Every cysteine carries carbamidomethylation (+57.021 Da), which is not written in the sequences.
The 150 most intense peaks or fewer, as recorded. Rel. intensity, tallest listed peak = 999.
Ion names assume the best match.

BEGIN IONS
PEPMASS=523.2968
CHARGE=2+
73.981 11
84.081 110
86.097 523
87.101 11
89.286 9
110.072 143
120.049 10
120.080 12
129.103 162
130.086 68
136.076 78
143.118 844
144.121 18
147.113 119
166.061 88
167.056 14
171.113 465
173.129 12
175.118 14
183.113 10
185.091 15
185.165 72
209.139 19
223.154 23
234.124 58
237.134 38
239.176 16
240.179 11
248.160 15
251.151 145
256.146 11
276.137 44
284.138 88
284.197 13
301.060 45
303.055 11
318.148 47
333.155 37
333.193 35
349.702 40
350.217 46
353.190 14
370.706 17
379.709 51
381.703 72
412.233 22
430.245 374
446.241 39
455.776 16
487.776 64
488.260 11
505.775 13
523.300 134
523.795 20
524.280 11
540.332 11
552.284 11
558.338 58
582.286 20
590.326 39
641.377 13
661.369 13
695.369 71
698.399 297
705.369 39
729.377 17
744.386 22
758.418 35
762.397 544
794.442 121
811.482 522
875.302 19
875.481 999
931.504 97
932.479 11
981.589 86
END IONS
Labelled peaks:
84.081,imm. K-NH3
86.097,imm. L/I
87.101,imm. L/I isotope
129.103,y_1-H2O
130.086,y_1-NH3
143.118,a_2
144.121,a_2 isotope
147.113,y_1
171.113,b_2
256.146,internal PW-CO
276.137,internal M(+15.99)K
284.138,internal PW
284.197,b_3
318.148,internal IGM(+15.99)
333.193,y_2
349.702,y_6-CH4SO++
353.190,y_5++
381.703,y_6++
412.233,y_3-H2O
430.245,y_3
446.241,internal IGM(+15.99)K
455.776,y_8-CH4SO++
487.776,y_8++
488.260,b_5
523.300,p++
540.332,y_4-H2O
558.338,y_4
641.377,y_5-CH4SO
698.399,y_6-CH4SO
705.369,y_5
762.397,y_6
811.482,y_7-CH4SO
875.481,y_7
Hits:
* AVIGM(+15.99)KPWK (confidence 99%)
PTMs: oxidation on M5
Calculated monoisotopic mass: 1044.5790 Da
Matched intensity: 78%
Cleavages seen: 8 of 8
Organism: Sordaria macrospora
Neutral mass: 1044.579 Da
Order not fixed by the main ion series: none

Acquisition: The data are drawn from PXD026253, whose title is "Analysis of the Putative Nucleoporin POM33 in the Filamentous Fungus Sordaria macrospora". The origin of the sample is Sordaria macrospora. Conditions of this sample: material: mycelium; medium: biomalt maize medium (BMM), liquid; time: 3 days growth; extract: anti-TagRFP-T pulldown, in-gel tryptic digest. Enzyme: trypsin. The spectra were recorded on Q Exactive HF. The software merged each recognised isotope cluster into one peak at charge 1.